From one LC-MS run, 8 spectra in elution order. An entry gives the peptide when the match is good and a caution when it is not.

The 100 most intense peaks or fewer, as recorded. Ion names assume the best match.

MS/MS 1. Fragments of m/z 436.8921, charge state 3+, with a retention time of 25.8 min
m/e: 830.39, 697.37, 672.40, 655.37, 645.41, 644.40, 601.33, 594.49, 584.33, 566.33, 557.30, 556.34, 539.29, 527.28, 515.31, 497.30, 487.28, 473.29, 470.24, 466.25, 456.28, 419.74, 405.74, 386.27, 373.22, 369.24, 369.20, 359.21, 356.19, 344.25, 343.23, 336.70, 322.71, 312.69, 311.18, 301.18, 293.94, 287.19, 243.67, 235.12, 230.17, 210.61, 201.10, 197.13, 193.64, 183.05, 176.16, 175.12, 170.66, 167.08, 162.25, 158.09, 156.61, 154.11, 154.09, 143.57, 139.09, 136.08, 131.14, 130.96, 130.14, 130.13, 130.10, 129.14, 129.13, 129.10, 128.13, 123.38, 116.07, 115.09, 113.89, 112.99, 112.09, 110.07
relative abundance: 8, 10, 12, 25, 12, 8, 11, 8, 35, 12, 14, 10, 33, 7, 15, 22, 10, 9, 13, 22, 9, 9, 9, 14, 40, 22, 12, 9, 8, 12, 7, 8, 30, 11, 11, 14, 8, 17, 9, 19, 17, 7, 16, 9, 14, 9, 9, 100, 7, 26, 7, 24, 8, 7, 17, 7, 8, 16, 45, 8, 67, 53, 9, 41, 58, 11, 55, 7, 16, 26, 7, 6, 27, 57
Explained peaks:
imm(R-NH3): 112.09
reporter ion: 128.13
reporter ion: 129.13
reporter ion: 129.14
reporter ion: 130.13
reporter ion: 130.14
reporter ion: 131.14
y1-NH3: 158.09
y1: 175.12
b1++: 193.64
tag ion: 230.17
b3++: 301.18
b4++: 336.70
y3-NH3: 356.19
y3: 373.22
b1: 386.27
b6-H3PO4++: 419.74
b2-NH3: 497.30
y5-H3PO4: 539.29
b3-NH3: 584.33
a4: 644.40
b4-NH3: 655.37
b4: 672.40
y7-H3PO4: 697.37
Proposed sequence: [TMT6plex]-RQSAPS[Phospho]PTR
How sure: very high
Formula: C48[13C]4H91N17[15N]O19P
Precursor error: -0.4 ppm

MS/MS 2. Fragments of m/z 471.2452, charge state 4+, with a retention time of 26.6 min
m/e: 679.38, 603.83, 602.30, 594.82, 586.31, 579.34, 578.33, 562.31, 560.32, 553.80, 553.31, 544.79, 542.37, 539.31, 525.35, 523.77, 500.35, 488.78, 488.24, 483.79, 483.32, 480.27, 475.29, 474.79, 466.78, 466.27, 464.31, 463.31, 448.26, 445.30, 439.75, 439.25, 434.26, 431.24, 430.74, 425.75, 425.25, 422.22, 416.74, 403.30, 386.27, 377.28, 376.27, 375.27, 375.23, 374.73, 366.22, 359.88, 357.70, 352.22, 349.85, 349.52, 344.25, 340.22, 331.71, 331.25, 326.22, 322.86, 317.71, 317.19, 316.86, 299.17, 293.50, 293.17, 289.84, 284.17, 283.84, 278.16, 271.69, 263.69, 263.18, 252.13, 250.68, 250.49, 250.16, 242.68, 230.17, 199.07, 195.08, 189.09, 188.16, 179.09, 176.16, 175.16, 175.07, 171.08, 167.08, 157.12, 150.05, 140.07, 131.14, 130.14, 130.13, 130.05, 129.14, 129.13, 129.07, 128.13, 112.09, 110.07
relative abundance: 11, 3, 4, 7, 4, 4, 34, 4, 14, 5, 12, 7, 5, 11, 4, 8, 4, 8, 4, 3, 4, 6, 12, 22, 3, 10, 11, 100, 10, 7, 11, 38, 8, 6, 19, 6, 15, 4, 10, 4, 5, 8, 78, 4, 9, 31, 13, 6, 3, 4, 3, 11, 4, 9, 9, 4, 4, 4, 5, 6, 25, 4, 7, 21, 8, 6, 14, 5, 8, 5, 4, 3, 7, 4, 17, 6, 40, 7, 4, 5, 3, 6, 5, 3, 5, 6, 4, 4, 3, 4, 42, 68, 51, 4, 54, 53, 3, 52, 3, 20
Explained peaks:
imm(H): 110.07
imm(R-NH3): 112.09
reporter ion: 128.13
reporter ion: 129.13
reporter ion: 129.14
reporter ion: 130.13
reporter ion: 130.14
reporter ion: 131.14
tag ion: 230.17
b2-NH3++: 263.18
b2++: 271.69
b3-NH3++: 331.71
b3++: 340.22
b4-H3PO4++: 374.73
b4-H3PO4++ isotope: 375.23
y1: 376.27
y1 isotope: 377.28
b1: 386.27
b5-H3PO4++: 439.25
b5-H3PO4++ isotope: 439.75
y2-H2O: 445.30
y2: 463.31
y2 isotope: 464.31
b5++: 488.24
b6-H3PO4++: 488.78
b2-NH3: 525.35
b2: 542.37
b7-H3PO4++: 553.31
b7-H3PO4++ isotope: 553.80
y3-H2O: 560.32
y3: 578.33
y3 isotope: 579.34
b7++: 602.30
b8-H3PO4++: 603.83
y4: 679.38
Proposed sequence: [TMT6plex]-RRHS[Phospho]EVETDSK[TMT6plex]
How sure: very high
Formula: C69[13C]8H131N22[15N]2O28P
Precursor error: +0.3 ppm

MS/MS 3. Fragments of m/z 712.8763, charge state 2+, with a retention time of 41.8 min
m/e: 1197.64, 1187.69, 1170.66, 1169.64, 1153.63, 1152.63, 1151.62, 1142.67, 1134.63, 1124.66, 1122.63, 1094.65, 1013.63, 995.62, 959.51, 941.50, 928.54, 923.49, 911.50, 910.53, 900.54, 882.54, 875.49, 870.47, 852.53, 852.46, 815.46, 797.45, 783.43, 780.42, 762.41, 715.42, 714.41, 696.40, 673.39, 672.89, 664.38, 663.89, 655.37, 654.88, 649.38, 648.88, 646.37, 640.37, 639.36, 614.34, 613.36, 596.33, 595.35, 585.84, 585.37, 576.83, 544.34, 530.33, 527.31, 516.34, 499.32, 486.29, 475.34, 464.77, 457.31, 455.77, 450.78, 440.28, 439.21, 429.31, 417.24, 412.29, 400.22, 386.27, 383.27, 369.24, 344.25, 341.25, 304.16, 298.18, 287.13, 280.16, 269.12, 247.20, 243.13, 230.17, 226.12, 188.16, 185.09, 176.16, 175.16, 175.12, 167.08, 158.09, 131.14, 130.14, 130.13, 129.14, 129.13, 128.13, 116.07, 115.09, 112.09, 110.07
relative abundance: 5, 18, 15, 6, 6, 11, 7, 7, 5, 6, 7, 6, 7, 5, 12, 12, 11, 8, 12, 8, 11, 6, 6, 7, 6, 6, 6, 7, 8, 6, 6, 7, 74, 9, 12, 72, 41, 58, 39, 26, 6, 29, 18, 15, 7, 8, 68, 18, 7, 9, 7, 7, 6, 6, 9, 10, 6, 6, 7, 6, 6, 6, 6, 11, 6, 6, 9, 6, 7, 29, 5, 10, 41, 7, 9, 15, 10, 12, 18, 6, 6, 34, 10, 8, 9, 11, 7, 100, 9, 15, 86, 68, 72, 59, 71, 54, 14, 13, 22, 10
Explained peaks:
imm(R-NH3): 112.09
reporter ion: 128.13
reporter ion: 129.13
reporter ion: 129.14
reporter ion: 130.13
reporter ion: 130.14
reporter ion: 131.14
y1-NH3: 158.09
y1: 175.12
tag ion: 230.17
internal PSL-H2O: 280.16
y2-NH3: 287.13
internal PSL: 298.18
y2: 304.16
b1: 386.27
y3-NH3: 400.22
y3: 417.24
a2: 429.31
b6-H2O++: 439.21
b2-NH3: 440.28
b7-H3PO4++: 455.77
b2: 457.31
a3: 516.34
b3-NH3: 527.31
y4: 530.33
b3: 544.34
b9-H3PO4++: 576.83
b4-H3PO4: 613.36
parent-H3PO4++: 663.89
y6-H2O: 696.40
y7-H3PO4: 783.43
b6-H3PO4: 797.45
y8-H3PO4: 870.47
b7-H3PO4: 910.53
y9-H3PO4: 941.50
Proposed sequence: [TMT6plex]-RASS[Phospho]PSLIER
How sure: low
Next best: [TMT6plex]-RASSPS[Phospho]LIER [low]

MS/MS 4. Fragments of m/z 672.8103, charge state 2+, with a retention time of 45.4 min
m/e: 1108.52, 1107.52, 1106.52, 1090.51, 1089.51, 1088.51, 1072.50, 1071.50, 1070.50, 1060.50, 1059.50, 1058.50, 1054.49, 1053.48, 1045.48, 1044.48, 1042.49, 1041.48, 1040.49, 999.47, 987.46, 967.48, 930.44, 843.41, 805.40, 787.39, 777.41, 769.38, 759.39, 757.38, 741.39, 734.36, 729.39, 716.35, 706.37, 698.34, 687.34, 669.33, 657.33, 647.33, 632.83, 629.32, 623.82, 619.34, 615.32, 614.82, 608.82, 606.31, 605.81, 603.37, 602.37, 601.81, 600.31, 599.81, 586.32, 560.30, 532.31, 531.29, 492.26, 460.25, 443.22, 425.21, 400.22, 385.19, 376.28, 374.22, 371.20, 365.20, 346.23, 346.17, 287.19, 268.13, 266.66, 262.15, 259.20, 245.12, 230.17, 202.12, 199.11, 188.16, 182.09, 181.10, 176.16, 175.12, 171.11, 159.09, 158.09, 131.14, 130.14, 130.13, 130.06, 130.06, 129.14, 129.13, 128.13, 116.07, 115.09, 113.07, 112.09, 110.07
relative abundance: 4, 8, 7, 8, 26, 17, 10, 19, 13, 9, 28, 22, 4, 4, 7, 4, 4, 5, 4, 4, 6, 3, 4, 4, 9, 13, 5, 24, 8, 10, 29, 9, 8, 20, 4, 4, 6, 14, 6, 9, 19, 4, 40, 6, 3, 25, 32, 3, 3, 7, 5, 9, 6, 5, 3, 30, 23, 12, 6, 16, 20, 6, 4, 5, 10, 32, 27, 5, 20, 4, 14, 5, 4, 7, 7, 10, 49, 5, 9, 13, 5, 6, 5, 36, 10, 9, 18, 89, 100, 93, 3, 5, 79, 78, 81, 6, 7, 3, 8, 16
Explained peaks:
imm(R-NH3): 112.09
reporter ion: 128.13
reporter ion: 129.13
reporter ion: 129.14
reporter ion: 130.13
reporter ion: 130.14
reporter ion: 131.14
y1-NH3: 158.09
imm(W): 159.09
y1: 175.12
tag ion: 230.17
y2-NH3: 245.12
a1: 259.20
y2: 262.15
b1: 287.19
y3-NH3: 346.17
a2: 346.23
b2: 374.22
y4-NH3: 443.22
y4: 460.25
y5: 531.29
a3: 532.31
b3: 560.30
y6-H3PO4: 600.31
a4: 619.34
parent-H3PO4++: 623.82
b4-H2O: 629.32
b4: 647.33
y7-H3PO4: 687.34
b5-H3PO4: 716.35
b6-H3PO4: 787.39
Proposed sequence: [TMT6plex]-GSWSS[Phospho]APTSR
How sure: high
Next best: [TMT6plex]-GSWSSAPT[Phospho]SR [very low]
Formula: C51[13C]4H87N15[15N]O21P
Precursor error: -1.0 ppm

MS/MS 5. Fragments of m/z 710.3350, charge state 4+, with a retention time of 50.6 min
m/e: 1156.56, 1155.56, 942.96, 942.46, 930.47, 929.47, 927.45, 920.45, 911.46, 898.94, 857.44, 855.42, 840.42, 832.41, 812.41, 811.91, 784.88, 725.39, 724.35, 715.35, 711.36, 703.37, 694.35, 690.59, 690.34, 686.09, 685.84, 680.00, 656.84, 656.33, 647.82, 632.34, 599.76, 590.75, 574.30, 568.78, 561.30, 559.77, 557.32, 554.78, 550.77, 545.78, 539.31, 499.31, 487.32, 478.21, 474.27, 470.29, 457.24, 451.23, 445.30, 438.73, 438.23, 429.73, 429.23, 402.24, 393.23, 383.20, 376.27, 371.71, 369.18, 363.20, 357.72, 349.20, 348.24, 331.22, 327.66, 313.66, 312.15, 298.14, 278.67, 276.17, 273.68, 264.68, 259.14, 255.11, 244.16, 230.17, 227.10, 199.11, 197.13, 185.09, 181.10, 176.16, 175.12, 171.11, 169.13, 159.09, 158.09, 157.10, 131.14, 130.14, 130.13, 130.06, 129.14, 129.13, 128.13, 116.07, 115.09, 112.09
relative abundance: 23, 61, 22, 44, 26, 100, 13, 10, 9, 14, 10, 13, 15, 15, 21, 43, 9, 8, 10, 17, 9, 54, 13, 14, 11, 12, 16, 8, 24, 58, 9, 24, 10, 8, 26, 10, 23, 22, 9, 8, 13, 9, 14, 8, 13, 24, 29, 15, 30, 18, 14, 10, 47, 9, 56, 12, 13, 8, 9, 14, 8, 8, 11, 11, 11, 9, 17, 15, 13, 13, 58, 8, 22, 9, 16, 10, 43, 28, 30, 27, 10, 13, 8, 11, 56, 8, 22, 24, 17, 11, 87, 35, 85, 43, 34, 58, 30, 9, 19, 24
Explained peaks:
imm(R-NH3): 112.09
reporter ion: 128.13
reporter ion: 129.13
reporter ion: 129.14
reporter ion: 130.13
reporter ion: 130.14
reporter ion: 131.14
internal SP-CO: 157.10
y1-NH3: 158.09
imm(W): 159.09
internal PV-CO: 169.13
internal PT-CO: 171.11
y1: 175.12
internal PT-H2O: 181.10
internal SP: 185.09
internal PV: 197.13
internal PT: 199.11
internal PE: 227.10
tag ion: 230.17
b2++: 244.16
y2-NH3: 259.14
y2: 276.17
b3-H3PO4++: 278.67
internal PEA: 298.14
internal PVD: 312.15
b3++: 327.66
b1: 331.22
internal PEAA: 369.18
b4-H3PO4++: 371.71
internal RPE: 383.20
b5-H3PO4++: 429.23
b5-H3PO4++ isotope: 429.73
y4-NH3: 457.24
b2-NH3: 470.29
y4: 474.27
b5++: 478.21
b2: 487.32
b8-H3PO4++: 559.77
y5: 561.30
b8-H2O++: 599.76
y6: 632.34
y12-NH3++: 647.82
y12++: 656.33
y12++ isotope: 656.84
parent-H3PO4++++: 685.84
parent-H3PO4++++ isotope: 686.09
internal PVDRPE: 694.35
y7: 703.37
b11-H3PO4++: 715.35
y15++: 811.91
y15++ isotope: 812.41
y8: 832.41
y16++: 855.42
b5-H3PO4: 857.44
y17++: 898.94
y9-H2O: 911.46
y9: 929.47
y9 isotope: 930.47
y18++: 942.46
y18++ isotope: 942.96
y11: 1155.56
y11 isotope: 1156.56
Proposed sequence: [TMT6plex]-TRS[Phospho]WDSSSPVDRPEPEAASPTTR
How sure: very high
Formula: C113[13C]4H186N34[15N]O45P
Precursor error: -2.6 ppm

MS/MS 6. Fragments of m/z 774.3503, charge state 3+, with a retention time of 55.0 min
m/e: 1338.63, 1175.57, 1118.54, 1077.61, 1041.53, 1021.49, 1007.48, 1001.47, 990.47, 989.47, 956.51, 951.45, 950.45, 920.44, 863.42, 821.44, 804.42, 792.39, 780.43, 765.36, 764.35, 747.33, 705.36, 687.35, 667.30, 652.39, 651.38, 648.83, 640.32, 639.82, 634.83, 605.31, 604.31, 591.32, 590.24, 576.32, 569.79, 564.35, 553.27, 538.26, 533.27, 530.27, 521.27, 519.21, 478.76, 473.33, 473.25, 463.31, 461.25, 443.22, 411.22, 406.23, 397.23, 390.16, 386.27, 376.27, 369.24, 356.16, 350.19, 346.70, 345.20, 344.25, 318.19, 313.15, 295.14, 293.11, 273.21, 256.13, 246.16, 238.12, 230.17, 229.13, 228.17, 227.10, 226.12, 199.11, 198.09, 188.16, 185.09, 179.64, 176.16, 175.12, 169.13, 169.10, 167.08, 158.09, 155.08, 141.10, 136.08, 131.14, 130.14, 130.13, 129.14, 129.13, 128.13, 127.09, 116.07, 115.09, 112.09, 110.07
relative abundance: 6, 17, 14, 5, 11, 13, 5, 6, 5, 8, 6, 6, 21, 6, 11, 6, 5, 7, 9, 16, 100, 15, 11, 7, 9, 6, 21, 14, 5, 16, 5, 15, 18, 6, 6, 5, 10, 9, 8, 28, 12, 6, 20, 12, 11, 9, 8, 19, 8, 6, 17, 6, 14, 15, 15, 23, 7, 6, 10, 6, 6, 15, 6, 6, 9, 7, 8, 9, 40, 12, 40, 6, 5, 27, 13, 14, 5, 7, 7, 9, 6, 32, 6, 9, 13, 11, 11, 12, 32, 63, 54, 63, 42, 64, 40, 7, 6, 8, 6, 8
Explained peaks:
imm(R-NH3): 112.09
reporter ion: 128.13
reporter ion: 129.13
reporter ion: 129.14
reporter ion: 130.13
reporter ion: 130.14
reporter ion: 131.14
imm(Y): 136.08
y1-NH3: 158.09
y1: 175.12
internal GPA: 226.12
y2-NH3: 229.13
tag ion: 230.17
internal PAS-H2O: 238.12
y2: 246.16
internal PAS: 256.13
internal GPAS: 313.15
b4-H3PO4++: 350.19
b1: 386.27
internal PEY: 390.16
b6-H3PO4++: 443.22
internal PEYE: 519.21
y4: 538.26
b8-H3PO4++: 553.27
internal PEYEA: 590.24
y5: 667.30
y6-NH3: 747.33
y6: 764.35
y6 isotope: 765.36
y7: 863.42
y8: 950.45
y8 isotope: 951.45
y9: 1021.49
y10: 1118.54
y11: 1175.57
y12: 1338.63
Proposed sequence: [TMT6plex]-RPM[Oxidation]S[Phospho]GEYGPASVPEYEAR
How sure: very high
Formula: C94[13C]4H151N25[15N]O35PS
Precursor error: -4.6 ppm

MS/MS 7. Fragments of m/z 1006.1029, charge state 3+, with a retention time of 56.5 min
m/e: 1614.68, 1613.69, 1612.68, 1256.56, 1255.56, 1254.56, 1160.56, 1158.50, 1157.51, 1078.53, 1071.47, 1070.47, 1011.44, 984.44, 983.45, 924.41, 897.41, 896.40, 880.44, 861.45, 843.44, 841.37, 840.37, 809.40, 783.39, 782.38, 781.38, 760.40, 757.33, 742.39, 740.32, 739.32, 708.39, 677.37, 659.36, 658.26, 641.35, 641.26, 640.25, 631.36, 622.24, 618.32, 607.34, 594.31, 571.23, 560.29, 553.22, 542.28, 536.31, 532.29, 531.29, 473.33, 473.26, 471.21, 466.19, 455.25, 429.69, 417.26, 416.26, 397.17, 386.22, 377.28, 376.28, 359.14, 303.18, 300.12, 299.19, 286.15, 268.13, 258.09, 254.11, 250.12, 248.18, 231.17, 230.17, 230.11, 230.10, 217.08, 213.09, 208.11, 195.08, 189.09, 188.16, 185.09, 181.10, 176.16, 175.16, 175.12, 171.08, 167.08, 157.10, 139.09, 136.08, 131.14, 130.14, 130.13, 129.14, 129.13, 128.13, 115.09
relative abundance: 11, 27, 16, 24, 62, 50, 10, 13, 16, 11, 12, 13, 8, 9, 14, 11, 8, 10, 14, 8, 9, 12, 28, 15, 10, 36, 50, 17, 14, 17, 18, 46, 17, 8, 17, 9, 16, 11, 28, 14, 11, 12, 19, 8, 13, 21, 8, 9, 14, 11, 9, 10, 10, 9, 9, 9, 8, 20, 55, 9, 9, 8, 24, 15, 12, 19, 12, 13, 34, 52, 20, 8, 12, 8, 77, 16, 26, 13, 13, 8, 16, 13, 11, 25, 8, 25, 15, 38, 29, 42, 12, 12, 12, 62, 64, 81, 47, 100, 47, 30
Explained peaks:
reporter ion: 128.13
reporter ion: 129.13
reporter ion: 129.14
reporter ion: 130.13
reporter ion: 130.14
reporter ion: 131.14
imm(Y): 136.08
y1: 175.12
tag ion: 230.17
tag ion isotope: 231.17
y2-NH3: 286.15
y2: 303.18
internal PC[Carbamidomethyl]T: 359.14
b2-H3PO4: 386.22
b1: 397.17
y3: 416.26
y3 isotope: 417.26
b2-H2O: 466.19
b3-H3PO4: 473.26
y4: 531.29
b3-H2O: 553.22
b4-H3PO4: 560.29
b3: 571.23
y5: 618.32
b4-H2O: 640.25
b4-H2O isotope: 641.26
b4: 658.26
b5-H3PO4: 659.36
b5-H2O: 739.32
b5-H2O isotope: 740.32
b5: 757.33
b6-H3PO4: 760.40
y6: 781.38
y6 isotope: 782.38
y6 2nd isotope: 783.39
b6-H2O: 840.37
b6-H2O isotope: 841.37
b7-H3PO4: 861.45
y7: 896.40
y7 isotope: 897.41
y8: 983.45
y8 isotope: 984.44
y9: 1070.47
y9 isotope: 1071.47
y10: 1157.51
y10 isotope: 1158.50
y11: 1254.56
y11 isotope: 1255.56
y11 2nd isotope: 1256.56
y14: 1612.68
y14 isotope: 1613.69
Proposed sequence: [TMT6plex]-S[Phospho]SSSVTTSETQPC[Carbamidomethyl]TPSSSDYSDLQR
How sure: high
Formula: C115[13C]4H192N32[15N]O54PS
Precursor error: +0.4 ppm

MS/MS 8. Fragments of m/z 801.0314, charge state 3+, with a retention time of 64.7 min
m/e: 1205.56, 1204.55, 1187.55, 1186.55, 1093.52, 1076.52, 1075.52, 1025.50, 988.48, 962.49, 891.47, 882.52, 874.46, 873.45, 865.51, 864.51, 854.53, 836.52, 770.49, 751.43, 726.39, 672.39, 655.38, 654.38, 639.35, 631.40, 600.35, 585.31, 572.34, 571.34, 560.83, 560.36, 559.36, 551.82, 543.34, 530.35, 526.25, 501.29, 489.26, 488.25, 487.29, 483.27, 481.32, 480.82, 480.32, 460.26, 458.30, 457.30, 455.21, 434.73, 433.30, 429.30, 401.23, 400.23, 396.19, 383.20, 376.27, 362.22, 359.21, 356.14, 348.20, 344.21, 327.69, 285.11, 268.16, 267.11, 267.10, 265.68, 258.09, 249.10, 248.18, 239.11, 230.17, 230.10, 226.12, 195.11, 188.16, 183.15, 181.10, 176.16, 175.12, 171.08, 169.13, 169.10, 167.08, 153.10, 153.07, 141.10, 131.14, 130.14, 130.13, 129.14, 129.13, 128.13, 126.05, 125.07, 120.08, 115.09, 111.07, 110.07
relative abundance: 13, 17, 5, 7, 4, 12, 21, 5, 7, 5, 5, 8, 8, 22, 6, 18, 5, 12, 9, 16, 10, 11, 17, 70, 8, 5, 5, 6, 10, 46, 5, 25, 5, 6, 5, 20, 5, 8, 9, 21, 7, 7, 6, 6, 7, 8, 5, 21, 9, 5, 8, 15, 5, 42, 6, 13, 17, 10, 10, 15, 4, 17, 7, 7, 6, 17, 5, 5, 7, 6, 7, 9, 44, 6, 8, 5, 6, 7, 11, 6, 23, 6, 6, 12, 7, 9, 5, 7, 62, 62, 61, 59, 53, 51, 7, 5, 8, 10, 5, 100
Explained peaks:
imm(H): 110.07
imm(H) isotope: 111.07
imm(F): 120.08
reporter ion: 128.13
reporter ion: 129.13
reporter ion: 129.14
reporter ion: 130.13
reporter ion: 130.14
reporter ion: 131.14
y1: 175.12
internal PQ: 226.12
tag ion: 230.17
internal HE-CO: 239.11
internal HE-H2O: 249.10
internal HE: 267.11
b2: 344.21
internal PLH: 348.20
y3-NH3: 383.20
y3: 400.23
y3 isotope: 401.23
a3: 429.30
b3: 457.30
b3 isotope: 458.30
y4-H3PO4: 483.27
b8-H3PO4++: 501.29
a4: 543.34
b4: 571.34
b4 isotope: 572.34
y6-H3PO4: 639.35
b5-H3PO4: 654.38
b5-H3PO4 isotope: 655.38
y7-H3PO4: 726.39
b6-H3PO4: 751.43
b7-H3PO4: 864.51
b7-H3PO4 isotope: 865.51
y8-H3PO4: 873.45
y8-H3PO4 isotope: 874.46
b7: 962.49
y9-H3PO4: 988.48
y10-H3PO4: 1075.52
y10-H3PO4 isotope: 1076.52
y11-H3PO4: 1204.55
y11-H3PO4 isotope: 1205.56
Proposed sequence: [TMT6plex]-GGLNT[Phospho]PLHESDFSGVT[Phospho]PQR
How sure: high
Formula: C94[13C]4H156N27[15N]O38P2
Precursor error: +0.4 ppm

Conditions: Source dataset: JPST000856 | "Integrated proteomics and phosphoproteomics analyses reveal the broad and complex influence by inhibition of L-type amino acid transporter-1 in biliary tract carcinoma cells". The biological source of the sample is Homo sapiens. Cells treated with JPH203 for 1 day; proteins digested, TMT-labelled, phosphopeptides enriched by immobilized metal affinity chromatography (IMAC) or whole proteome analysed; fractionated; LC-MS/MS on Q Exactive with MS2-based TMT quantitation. Experimental condition: strain: KKU-100; material: biliary tract cancer cells; extract: IMAC phosphopeptide enrichment. Proteolytic enzyme: trypsin. Source instrument: Q Exactive.